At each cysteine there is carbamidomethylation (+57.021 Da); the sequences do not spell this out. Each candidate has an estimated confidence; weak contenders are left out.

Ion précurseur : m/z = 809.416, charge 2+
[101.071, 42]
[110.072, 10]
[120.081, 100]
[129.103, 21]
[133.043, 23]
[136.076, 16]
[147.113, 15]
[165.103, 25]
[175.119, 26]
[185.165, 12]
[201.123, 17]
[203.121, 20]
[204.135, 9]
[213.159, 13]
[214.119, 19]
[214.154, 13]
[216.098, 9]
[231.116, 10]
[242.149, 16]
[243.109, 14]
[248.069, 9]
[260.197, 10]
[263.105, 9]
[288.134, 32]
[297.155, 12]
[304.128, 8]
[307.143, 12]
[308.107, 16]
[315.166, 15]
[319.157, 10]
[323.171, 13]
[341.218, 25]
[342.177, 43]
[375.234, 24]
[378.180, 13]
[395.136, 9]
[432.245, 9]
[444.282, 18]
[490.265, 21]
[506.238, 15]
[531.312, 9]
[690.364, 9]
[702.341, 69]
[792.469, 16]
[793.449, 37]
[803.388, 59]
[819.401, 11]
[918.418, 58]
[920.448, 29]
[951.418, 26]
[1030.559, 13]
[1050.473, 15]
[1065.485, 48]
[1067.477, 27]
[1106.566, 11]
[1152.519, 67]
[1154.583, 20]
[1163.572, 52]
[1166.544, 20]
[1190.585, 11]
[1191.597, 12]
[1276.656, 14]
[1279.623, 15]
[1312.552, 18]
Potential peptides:
  VNQIGSVTEAIQACK - secure
Explained intensity: 22%
Bonds covered: 10 of 14
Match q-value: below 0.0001
Taxon: Homo sapiens
Order not fixed by the main ion series: V1-N2, G5-V7, A10-I11
Ions assigned: 1163.572 = y11, 342.177 = b3, 101.071 = immonium Q, 920.448 = y8, 133.043 = immonium C(cam), 129.103 = y1-H2O, 214.119 = b2, 147.113 = y1, 506.238 = y4, 1276.656 = y12, 378.180 = y3, 307.143 = y2, 819.401 = y7, 690.364 = y6
Further peaks fit a co-eluting peptide: GTFCSFDTPDDSIR, charge 2, m/z 809.35; its peaks: 175.119 = y1, 375.234 = y3, 490.265 = y4, 702.341 = y6, 803.388 = y7, 918.418 = y8, 1065.485 = y9, 1152.519 = y10, 1312.552 = y11

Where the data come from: In terms of species, the sample is from Homo sapiens. Experimental condition: material: brain tissue; clinical group: idiopathic Parkinson's disease. The peptides come from proteins digested with trypsin. Instrument: Q Exactive HF, HCD.